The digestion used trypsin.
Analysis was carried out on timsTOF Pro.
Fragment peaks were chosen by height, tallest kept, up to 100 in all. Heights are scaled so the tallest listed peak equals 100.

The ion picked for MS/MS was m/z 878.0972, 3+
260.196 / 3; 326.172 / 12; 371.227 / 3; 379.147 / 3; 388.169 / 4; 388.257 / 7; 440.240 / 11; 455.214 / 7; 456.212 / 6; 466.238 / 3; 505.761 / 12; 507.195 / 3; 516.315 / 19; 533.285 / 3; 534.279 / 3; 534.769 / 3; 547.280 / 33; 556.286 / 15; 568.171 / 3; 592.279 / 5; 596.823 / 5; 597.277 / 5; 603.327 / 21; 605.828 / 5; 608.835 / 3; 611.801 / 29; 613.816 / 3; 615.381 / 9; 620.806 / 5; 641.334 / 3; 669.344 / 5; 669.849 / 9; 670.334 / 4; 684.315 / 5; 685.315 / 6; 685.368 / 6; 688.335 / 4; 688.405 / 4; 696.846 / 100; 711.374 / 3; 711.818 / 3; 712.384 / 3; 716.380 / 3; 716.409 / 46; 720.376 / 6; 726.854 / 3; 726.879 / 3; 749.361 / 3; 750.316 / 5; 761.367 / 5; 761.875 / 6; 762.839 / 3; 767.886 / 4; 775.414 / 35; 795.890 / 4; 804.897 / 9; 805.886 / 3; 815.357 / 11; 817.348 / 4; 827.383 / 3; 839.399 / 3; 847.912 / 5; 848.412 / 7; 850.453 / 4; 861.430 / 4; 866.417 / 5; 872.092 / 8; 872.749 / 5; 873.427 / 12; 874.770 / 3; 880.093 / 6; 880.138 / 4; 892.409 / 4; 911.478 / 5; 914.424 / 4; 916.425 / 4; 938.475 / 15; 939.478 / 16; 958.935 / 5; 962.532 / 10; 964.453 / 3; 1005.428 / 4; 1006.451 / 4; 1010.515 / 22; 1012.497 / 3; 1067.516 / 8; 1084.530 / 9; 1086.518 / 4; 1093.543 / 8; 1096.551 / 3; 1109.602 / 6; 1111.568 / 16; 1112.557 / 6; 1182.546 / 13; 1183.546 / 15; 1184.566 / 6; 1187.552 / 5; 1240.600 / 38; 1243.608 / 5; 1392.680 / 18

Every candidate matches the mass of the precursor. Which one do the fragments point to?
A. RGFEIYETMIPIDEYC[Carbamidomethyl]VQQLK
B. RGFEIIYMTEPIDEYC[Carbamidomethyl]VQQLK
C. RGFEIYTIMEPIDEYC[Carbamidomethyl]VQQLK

B: RGFEIIYMTEPIDEYC[Carbamidomethyl]VQQLK. Number of matched b and y ions: 16 for A, 24 for B and 19 for C.

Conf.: 0.99
Peaks accounted for: 260.196: y(2) | 326.172: internal PID | 371.227: y(3)-NH3 | 388.257: y(3) | 440.240: b(7)++ | 455.214: internal EPID | 505.761: b(8)++ | 516.315: y(4) | 547.280: b(9)-H2O++ | 556.286: b(9)++ | 568.171: internal DEYC[Carbamidomethyl] | 603.327: b(5) | 611.801: b(10)-H2O++ | 615.381: y(5) | 620.806: b(10)++ | 669.344: b(11)++ | 688.335: y(11)-NH3++ | 696.846: y(11)++ | 716.409: b(6) | 761.367: y(12)++ | 761.875: y(12)++ isotope | 775.414: y(6) | 839.399: b(14)-NH3++ | 847.912: b(14)++ | 848.412: b(14)++ isotope | 872.092: precursor-H2O+++ | 938.475: y(7) | 939.478: y(7) isotope | 958.935: y(15)++ | 1010.515: b(8) | 1067.516: y(8) | 1093.543: b(9)-H2O | 1111.568: b(9) | 1182.546: y(9) | 1183.546: y(9) isotope | 1240.600: b(10) | 1243.608: b(20)++ | 1392.680: y(11)